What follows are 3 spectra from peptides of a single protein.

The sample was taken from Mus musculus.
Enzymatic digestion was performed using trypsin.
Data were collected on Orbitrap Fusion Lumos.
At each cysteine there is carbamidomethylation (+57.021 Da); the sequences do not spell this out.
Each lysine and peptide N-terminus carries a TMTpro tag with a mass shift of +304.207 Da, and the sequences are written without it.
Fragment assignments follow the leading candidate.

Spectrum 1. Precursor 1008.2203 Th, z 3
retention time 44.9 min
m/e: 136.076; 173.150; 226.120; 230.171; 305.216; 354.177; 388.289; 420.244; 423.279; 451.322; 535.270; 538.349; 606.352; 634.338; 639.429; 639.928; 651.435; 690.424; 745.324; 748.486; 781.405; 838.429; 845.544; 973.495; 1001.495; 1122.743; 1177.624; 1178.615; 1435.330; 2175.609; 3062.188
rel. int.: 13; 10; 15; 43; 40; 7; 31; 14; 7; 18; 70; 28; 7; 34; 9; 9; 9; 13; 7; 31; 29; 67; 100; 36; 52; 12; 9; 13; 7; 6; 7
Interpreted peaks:
y(1): 451.322
y(2): 538.349
y(3): 651.435
y(4): 748.486
y(5): 845.544
y(5)++: 423.279
y(6)++: 639.429
b(1): 420.244
b(2): 535.270
b(3): 634.338
b(4): 781.405
b(5): 838.429
b(6): 1001.495
b(15)-H2O++: 1177.624
a(3): 606.352
a(6): 973.495
internal-PQ: 226.120
internal-PQQ: 354.177
immonium Y: 136.076
cleaved tag: 305.216
y(6)++ isotope: 639.928
Ranked matches:
- DDVFGYPQQFEDKPPLSK: firm

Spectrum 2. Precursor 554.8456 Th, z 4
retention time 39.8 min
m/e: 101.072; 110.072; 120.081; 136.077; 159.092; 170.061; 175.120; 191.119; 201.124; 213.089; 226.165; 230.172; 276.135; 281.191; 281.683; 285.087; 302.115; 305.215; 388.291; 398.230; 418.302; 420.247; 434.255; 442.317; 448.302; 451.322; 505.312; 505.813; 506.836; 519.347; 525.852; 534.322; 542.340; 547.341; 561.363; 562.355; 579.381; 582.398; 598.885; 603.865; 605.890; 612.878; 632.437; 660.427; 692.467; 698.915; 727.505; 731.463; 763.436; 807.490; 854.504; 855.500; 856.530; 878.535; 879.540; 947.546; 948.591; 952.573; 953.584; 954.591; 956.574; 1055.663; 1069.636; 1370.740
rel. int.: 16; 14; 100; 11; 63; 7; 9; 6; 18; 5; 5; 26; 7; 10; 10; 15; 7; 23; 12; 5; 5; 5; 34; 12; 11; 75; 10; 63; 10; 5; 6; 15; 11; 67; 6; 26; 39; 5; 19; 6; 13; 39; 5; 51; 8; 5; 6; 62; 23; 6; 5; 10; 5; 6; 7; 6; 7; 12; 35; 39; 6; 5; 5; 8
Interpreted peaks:
y(1): 451.322
y(1)++: 226.165
y(2)++: 442.317
y(3)++: 506.836
y(5)++: 605.890
b(1): 434.255
b(2): 547.341
b(3): 660.427
b(4): 731.463
b(5): 878.535
a(2): 519.347
a(3): 632.437
immonium Q: 101.072
immonium F: 120.081
cleaved tag: 305.215
Ranked matches:
- ELLAFQTPEKK: firm

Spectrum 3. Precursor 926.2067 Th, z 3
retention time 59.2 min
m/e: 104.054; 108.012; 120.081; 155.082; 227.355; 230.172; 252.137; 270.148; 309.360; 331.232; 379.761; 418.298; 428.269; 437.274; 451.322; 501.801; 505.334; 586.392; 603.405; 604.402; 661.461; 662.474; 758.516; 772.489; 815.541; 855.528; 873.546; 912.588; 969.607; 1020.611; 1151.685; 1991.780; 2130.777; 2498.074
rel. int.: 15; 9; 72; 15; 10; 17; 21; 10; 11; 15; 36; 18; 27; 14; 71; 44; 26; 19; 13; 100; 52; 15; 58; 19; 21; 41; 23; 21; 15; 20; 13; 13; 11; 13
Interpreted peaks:
y(1): 451.322
y(3): 661.461
y(3)++: 331.232
y(4): 758.516
y(4)++: 379.761
y(5): 815.541
y(6): 912.588
y(7): 969.607
b(1): 418.298
b(2): 505.334
b(3): 604.402
b(5): 772.489
b(6): 873.546
b(7): 1020.611
b(3)-H2O: 586.392
b(6)-H2O: 855.528
internal-GP: 155.082
internal-PGP: 252.137
internal-PAT: 270.148
immonium M: 104.054
immonium F: 120.081
Ranked matches:
- LSVPATFMLVSLDEGPGPPIK: firm

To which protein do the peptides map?
Ubiquitin carboxyl-terminal hydrolase 9X (Usp9x, P70398).